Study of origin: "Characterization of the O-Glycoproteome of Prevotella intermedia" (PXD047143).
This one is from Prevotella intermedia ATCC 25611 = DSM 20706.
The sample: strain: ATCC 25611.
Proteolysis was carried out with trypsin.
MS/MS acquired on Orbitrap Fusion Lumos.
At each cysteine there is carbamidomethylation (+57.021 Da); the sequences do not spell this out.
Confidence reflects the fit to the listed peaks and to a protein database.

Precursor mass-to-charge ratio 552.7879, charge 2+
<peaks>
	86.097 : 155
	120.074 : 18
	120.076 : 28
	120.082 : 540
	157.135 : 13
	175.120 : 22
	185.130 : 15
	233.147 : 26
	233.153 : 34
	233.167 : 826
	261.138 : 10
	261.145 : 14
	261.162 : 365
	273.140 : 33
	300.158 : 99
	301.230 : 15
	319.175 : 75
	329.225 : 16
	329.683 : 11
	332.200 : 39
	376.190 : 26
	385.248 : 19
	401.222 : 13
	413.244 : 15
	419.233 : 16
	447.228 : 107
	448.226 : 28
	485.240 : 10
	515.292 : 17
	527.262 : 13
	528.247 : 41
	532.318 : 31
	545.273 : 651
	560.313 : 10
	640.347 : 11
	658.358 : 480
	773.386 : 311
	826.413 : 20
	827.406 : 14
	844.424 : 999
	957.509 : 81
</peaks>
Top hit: FLADLPEGSR
Est. probability: 0.99
Could also be: none
PTMs: none
Explained intensity: 94%
Bond coverage: 7 of 9
Observed mass: 1103.561 Da
Fragment matches:
175.120,y1
319.175,y3
545.273,y5
273.140,y5(2+)
658.358,y6
329.683,y6(2+)
773.386,y7
844.424,y8
957.509,y9
261.162,b2
332.200,b3
447.228,b4
560.313,b5
527.262,y5-18
528.247,y5-17
640.347,y6-18
826.413,y8-18
233.167,a2
419.233,a4
532.318,a5
157.135,internal-LA-28
185.130,internal-LA
300.158,internal-LAD
413.244,internal-LADL
86.097,immonium L/I
120.082,immonium F